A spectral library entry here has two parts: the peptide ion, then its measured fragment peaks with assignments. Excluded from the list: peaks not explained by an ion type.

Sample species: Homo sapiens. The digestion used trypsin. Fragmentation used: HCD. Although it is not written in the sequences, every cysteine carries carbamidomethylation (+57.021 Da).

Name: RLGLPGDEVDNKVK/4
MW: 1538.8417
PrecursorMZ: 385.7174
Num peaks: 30
102.055 49 imm(E)
112.088 53 imm(R-17)
127.086 22 b2-17^2
129.103 288 y1-18
130.086 132 y1-17
147.113 200 y1
244.662 134 y4^2
246.181 45 y2
253.166 31 b2-17
270.109 167 internal PGD
299.220 83 a3
302.097 37 internal GDE
327.214 999 b3
367.524 393 y10^3
399.152 250 internal PGDE
407.227 103 y7-18^2
412.304 584 a4
440.298 672 b4
470.311 38 y4-18
471.295 50 y4-17
488.319 104 y4
502.259 153 y9^2
541.777 30 y10-18^2
550.783 371 y10^2
585.336 130 y5-18
586.320 52 y5-17
603.345 203 y5
613.243 90 internal PGDEVD
831.458 28 y7
1003.502 115 y9
Certainty: 0.99

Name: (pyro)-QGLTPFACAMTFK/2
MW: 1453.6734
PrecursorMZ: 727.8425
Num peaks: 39
101.071 75 imm(Q)
104.053 49 imm(M)
120.081 524 imm(F)
129.103 282 y1-18
130.087 140 y1-17
133.043 47 imm(C(cam))
143.118 47 internal GL-28
147.113 313 y1
171.113 61 internal GL
187.144 200 internal LT-28
197.129 75 internal LT-18
199.108 45 internal TP
215.139 237 internal LT
217.134 603 internal PF-28
245.129 261 internal PF
254.150 237 a3
282.145 252 b3
294.181 191 y2
303.111 51 internal ACA
316.167 168 internal PFA
355.198 105 a4
365.183 263 b4-18
383.193 638 b4
395.229 201 y3
462.235 79 b5-18
476.197 53 internal PFAC
488.223 50 y8^2
526.271 107 y4
536.752 809 y9^2
547.234 82 internal PFACA
597.307 141 y5
678.273 77 internal PFACAM
698.345 67 b7
719.338 41 p-17^2
757.338 366 y6
810.357 47 y7-18
828.375 701 y7
975.444 350 y8
1072.497 999 y9
Certainty: 0.99

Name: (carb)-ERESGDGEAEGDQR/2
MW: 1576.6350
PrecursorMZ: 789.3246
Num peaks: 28
175.119 122 y1
285.168 47 y2-18
286.151 84 y2-17
303.178 999 y2
329.157 30 b2
441.173 33 b3-17
458.199 31 b3
475.227 98 y4
602.254 29 b5
675.304 79 y6
694.792 36 y13-17^2
700.253 103 b6-17
703.302 39 y13^2
703.805 49 y13^2 M+1
717.282 160 b6
780.811 800 p-17^2
861.368 254 y8
886.319 52 b8-17
903.349 45 b8
976.395 38 y9
1033.422 49 y10
1086.398 49 b10-17
1103.426 73 b10
1120.448 93 y11
1232.472 94 y12-17
1249.497 35 y12
1258.444 268 b12-17
1275.473 200 b12
Certainty: 0.99